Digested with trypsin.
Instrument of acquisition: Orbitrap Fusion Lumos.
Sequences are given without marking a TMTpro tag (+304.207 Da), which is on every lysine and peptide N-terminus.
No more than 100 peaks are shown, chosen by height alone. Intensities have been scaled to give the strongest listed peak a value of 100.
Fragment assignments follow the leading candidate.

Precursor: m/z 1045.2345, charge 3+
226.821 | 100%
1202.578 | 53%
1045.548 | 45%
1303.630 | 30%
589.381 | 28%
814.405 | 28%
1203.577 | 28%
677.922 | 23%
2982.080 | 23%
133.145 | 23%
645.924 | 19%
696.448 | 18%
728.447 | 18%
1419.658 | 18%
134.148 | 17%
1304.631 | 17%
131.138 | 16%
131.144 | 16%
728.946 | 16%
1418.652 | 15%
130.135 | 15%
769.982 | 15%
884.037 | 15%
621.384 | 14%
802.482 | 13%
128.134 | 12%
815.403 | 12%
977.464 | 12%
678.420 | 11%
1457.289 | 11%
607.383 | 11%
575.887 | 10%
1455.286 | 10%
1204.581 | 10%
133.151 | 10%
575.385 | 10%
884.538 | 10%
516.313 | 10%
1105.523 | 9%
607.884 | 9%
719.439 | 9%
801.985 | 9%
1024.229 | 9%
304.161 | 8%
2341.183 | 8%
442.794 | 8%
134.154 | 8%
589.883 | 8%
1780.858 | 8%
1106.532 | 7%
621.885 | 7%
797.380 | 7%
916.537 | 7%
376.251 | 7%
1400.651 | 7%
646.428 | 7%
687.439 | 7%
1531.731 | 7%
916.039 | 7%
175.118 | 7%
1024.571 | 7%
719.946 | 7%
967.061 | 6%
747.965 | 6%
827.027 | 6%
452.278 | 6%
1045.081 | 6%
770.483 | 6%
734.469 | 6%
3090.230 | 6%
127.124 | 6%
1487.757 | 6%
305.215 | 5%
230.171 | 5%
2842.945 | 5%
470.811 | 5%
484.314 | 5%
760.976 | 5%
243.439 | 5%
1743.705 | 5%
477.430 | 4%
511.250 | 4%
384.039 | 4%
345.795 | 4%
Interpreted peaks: 175.118 -> y(1), 304.161 -> y(2), 814.405 -> y(8), 977.464 -> y(9), 1105.523 -> y(11), 1202.578 -> y(12), 1303.630 -> y(13), 1418.652 -> y(14), 1531.731 -> y(15), 452.278 -> b(1), 442.794 -> b(2)++, 516.313 -> b(3)++, 621.384 -> b(5)++, 677.922 -> b(6)++, 728.447 -> b(7)++, 801.985 -> b(8)++, 916.039 -> b(10)++, 797.380 -> y(8)-NH3, 1400.651 -> y(14)-H2O, 719.439 -> b(7)-H2O++, 511.250 -> int(PGVGAE), 305.215 -> cleaved tag, 127.124 -> tag reporter, 128.134 -> tag reporter, 130.135 -> tag reporter, 131.138 -> tag reporter, 131.144 -> tag reporter, 133.145 -> tag reporter, 133.151 -> tag reporter, 134.148 -> tag reporter, 134.154 -> tag reporter, 621.885 -> b(5)++ isotope, 678.420 -> b(6)++ isotope, 719.946 -> b(7)-H2O++ isotope, 728.946 -> b(7)++ isotope, 802.482 -> b(8)++ isotope, 815.403 -> y(8) isotope, 916.537 -> b(10)++ isotope, 1106.532 -> y(11) isotope, 1203.577 -> y(12) isotope, 1204.581 -> y(12) 2nd isotope, 1304.631 -> y(13) isotope, 1419.658 -> y(14) isotope
Leading candidate: FKM[+15.9949]PIITFIDTPGAYPGVGAEER
Chance of being right: 0.99
PTMs: oxidation on M3; Formula: C132[13C]14H227N29[15N]4O40S; Monoisotopic mass: 3132.6815 Da; Error: +0.1 ppm; Bond coverage: 15 of 22; Observed mass: 3132.682 Da; Order not shown by the fragments: P4-I5, G13-A14, P16-E21